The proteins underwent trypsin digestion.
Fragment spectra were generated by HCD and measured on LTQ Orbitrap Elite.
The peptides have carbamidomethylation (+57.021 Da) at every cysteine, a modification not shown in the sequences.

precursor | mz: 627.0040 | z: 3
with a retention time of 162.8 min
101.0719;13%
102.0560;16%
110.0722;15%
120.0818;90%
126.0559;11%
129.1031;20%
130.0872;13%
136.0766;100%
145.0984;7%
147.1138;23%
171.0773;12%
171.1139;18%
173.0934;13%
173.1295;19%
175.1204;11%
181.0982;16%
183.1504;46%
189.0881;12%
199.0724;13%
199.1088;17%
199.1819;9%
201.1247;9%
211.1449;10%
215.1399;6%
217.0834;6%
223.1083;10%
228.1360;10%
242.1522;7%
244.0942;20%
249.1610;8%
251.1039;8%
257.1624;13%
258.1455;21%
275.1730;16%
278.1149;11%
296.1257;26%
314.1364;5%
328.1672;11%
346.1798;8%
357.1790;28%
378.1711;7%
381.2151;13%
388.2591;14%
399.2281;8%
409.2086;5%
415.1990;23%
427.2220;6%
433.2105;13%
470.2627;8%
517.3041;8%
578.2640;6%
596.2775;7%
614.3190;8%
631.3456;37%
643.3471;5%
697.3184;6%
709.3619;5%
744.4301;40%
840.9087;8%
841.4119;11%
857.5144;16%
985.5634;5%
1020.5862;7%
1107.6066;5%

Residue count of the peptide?
Number of residues: 16.

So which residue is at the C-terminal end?
Lysine, symbol K.

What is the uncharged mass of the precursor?
1877.990 Da; that is (m/z − 1.00728) times 3.

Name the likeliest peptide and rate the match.
ESPIPTFSYLINELQK [99%]

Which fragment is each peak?
101.0719 = immonium Q | 102.0560 = a1+ | 120.0818 = immonium F | 129.1031 = y1-H2O+ | 130.0872 = y1-NH3+ | 136.0766 = immonium Y | 147.1138 = y1+ | 171.1139 = int(PT-CO) | 181.0982 = int(PT-H2O) | 183.1504 = int(PI-CO) | 189.0881 = a2+ | 199.0724 = b2-H2O+ | 199.1088 = int(PT) | 211.1449 = int(PI) | 217.0834 = b2+ | 223.1083 = int(SY-CO) | 228.1360 = int(IN) | 242.1522 = int(LQ) | 244.0942 = int(NE) | 251.1039 = int(SY) | 257.1624 = y2-H2O+ | 258.1455 = y2-NH3+ | 275.1730 = y2+ | 296.1257 = b3-H2O+ | 314.1364 = b3+ | 328.1672 = int(PTF-H2O) | 346.1798 = int(PTF) | 357.1790 = int(INE) | 388.2591 = y3+ | 399.2281 = a4+ | 409.2086 = b4-H2O+ | 427.2220 = b4+ | 433.2105 = int(PTFS) | 470.2627 = int(LINE) | 517.3041 = y4+ | 596.2775 = int(PTFSY) | 614.3190 = y5-NH3+ | 631.3456 = y5+ | 643.3471 = int(PIPTFS) | 709.3619 = int(PTFSYL) | 744.4301 = y6+ | 841.4119 = b8-H2O+ | 857.5144 = y7+ | 1020.5862 = y8+ | 1107.6066 = y9+

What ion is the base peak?
m/z 136.0766 corresponds to immonium Y, i.e. the immonium ion of tyrosine.

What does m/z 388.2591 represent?
That's y3+ at m/z 388.2591, in other words the last 3 residues (LQK), charge 1+.